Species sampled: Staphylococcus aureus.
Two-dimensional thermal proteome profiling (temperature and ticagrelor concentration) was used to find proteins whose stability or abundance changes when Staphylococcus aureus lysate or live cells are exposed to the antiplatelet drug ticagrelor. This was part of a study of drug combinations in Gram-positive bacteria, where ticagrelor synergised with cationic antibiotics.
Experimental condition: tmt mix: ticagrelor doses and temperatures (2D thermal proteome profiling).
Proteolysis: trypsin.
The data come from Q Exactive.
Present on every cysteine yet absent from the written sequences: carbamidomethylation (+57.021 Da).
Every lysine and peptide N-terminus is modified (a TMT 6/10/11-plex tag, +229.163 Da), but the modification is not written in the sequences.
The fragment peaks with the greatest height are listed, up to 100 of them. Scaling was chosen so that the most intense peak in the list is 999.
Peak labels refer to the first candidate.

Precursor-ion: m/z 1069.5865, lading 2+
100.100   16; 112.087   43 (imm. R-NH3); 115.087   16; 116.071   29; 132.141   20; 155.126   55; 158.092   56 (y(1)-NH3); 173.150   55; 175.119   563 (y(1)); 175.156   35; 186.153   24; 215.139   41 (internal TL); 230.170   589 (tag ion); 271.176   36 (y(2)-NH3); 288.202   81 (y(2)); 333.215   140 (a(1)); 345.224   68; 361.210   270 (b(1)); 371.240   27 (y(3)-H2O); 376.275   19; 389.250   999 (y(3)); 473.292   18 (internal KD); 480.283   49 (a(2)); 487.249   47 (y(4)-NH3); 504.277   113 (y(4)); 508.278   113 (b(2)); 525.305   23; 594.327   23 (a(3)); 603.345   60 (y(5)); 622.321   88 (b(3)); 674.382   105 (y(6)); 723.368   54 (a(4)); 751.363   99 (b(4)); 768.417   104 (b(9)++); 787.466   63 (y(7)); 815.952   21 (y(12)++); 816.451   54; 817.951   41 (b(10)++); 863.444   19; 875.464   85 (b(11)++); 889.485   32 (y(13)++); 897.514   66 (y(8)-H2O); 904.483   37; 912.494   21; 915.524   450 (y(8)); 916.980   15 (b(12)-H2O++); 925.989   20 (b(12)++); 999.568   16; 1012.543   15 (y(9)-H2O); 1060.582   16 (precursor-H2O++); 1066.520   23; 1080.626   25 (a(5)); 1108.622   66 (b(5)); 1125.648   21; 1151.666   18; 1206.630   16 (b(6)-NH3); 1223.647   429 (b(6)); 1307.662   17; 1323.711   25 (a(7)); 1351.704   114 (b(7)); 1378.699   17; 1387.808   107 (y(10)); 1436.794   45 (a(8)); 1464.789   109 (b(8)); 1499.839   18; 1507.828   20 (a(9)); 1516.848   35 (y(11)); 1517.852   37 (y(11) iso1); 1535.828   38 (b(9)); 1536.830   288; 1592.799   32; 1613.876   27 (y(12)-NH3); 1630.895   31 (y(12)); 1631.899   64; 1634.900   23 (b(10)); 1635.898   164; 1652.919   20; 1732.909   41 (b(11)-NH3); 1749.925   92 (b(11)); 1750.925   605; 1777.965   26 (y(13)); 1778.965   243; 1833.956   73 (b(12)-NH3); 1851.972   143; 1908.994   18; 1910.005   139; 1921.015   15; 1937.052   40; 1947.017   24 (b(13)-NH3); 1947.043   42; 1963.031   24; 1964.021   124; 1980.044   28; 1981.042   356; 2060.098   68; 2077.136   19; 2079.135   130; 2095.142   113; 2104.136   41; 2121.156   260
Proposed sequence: MFNEKDQLAVDTLR, 99%
Modified residues: only the fixed ones; Theoretical neutral mass: 2137.1607 Da; Matched intensity: 62%; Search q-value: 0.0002; Protein: Transketolase (tkt, P66962); Taxon: Staphylococcus aureus; Neutral mass: 2137.158 Da; Order not shown by the fragments: none